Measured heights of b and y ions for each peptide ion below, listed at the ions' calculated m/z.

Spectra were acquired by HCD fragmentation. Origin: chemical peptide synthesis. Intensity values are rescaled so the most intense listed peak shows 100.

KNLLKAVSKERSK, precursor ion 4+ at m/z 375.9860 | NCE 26
147.1128 7 y1
260.1479 3 y4^2
278.4995 2 y7^3
302.1785 18 y8^3
324.1954 8 y5^2
334.7263 3 b6^2
344.8769 8 y9^3
356.2292 15 b3
367.7114 60 y6^2
382.5715 4 y10^3
390.2459 6 y3
417.2456 43 y7^2
420.2662 16 y11^3
452.2770 20 b12^3
452.7642 100 y8^2
458.2805 66 y12^3
469.3133 11 b4
516.8116 39 y9^2
519.2885 16 y4
573.3537 21 y10^2
629.8957 4 y11^2
647.3835 7 y5
734.4155 19 y6
904.5211 5 y8

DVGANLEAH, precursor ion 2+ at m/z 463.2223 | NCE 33
156.0768 100 y1
215.1026 57 b2
227.1139 83 y2
272.1241 35 b3
292.1454 2 y5^2
327.6639 1 y6^2
343.1612 4 b4
356.1565 29 y3
405.7089 2 y8^2
469.2405 16 y4
570.2882 1 b6
583.2834 20 y5
654.3206 9 y6
711.3420 74 y7

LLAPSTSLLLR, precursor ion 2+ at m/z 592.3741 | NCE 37
175.1190 12 y1
227.1754 72 b2
288.2030 4 y2
298.2125 5 b3
301.2052 1 y5^2
401.2871 7 y3
443.7715 25 y8^2
479.2900 1 y9^2
514.3712 7 y4
601.4032 18 y5
670.3770 1 b7
702.4509 29 y6
783.4611 1 b8
789.4828 58 y7
886.5356 100 y8
957.5728 49 y9
1070.6569 4 y10

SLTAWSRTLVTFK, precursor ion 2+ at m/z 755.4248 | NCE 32
147.1128 75 y1
201.1234 49 b2
294.1812 83 y2
302.1711 26 b3
395.2289 78 y3
494.2973 19 y4
508.7798 6 b9^2
604.8430 19 y10^2
655.3668 68 y11^2
711.9088 9 y12^2
903.4683 21 b8
951.5622 32 y8
1016.5524 59 b9
1115.6207 100 b10
1137.6415 37 y9
1208.6786 35 y10
1216.6685 71 b11
1309.7263 47 y11
1363.7368 32 b12

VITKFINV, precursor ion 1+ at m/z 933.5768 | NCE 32
213.1598 31 b2
232.1292 7 y2
314.2074 22 b3
345.2133 2 y3
442.3024 31 b4
492.2816 2 y4
589.3708 100 b5
620.3766 20 y5
702.4549 52 b6
721.4243 17 y6
816.4978 9 b7
834.5084 6 y7

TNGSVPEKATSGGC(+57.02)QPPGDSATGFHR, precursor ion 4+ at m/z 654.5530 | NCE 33
175.1190 11 y1
216.0979 15 b2
273.1194 7 b3
309.1613 3 y5^2
312.1779 5 y2
360.1514 5 b4
381.1844 3 y11^3
388.1959 2 y7^2
445.7094 2 y8^2
459.2198 3 b5
516.2678 11 y4
522.7465 23 y10^2
556.2725 2 b6
571.2729 100 y11^2
617.3154 14 y5
688.3525 7 y6
775.3846 20 y7
890.4115 7 y8
947.4330 17 y9
1030.4662 2 y20^2
1044.4857 47 y10
1078.9792 1 b23^2
1078.9926 1 y21^2
1141.5385 32 y11

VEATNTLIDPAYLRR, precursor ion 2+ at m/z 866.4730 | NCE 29
175.1190 12 y1
229.1183 6 b2
300.1554 3 b3
616.2937 5 b6
729.3777 6 b7
752.4175 7 y13^2
775.4573 100 y6
842.4618 3 b8
957.4888 15 b9
1003.5684 3 y8

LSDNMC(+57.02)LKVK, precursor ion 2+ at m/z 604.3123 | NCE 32
147.1128 57 y1
201.1234 39 b2
246.1812 30 y2
316.1503 8 b3
374.2762 23 y3
430.1932 7 b4
446.7408 26 y7^2
487.3603 20 y4
504.2543 34 y8^2
547.7703 100 y9^2
561.2337 7 b5
647.3909 48 y5
721.2643 9 b6
778.4314 30 y6
834.3484 8 b7
892.4743 41 y7
962.4434 11 b8
1007.5012 64 y8
1094.5333 76 y9

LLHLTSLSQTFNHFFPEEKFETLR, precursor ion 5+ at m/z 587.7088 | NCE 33
175.1190 26 y1
227.1754 13 b2
288.2030 6 y2
289.6867 6 b5^2
364.2343 42 b3
383.5364 7 y9^3
389.2507 21 y3
397.2320 21 y6^2
461.7533 17 y7^2
477.3184 17 b4
518.2933 35 y4
527.2683 7 y12^3
574.8010 80 y9^2
578.3661 8 b5
614.3054 11 y14^3
621.3481 8 b11^2
647.9880 35 y15^3
665.3617 100 y5
719.6848 36 y17^3
721.8694 13 y11^2
778.4822 12 b7
790.3988 25 y12^2
793.4567 25 y6
847.4203 8 y13^2
922.4993 19 y7
971.4783 14 y15^2
1148.5946 27 y9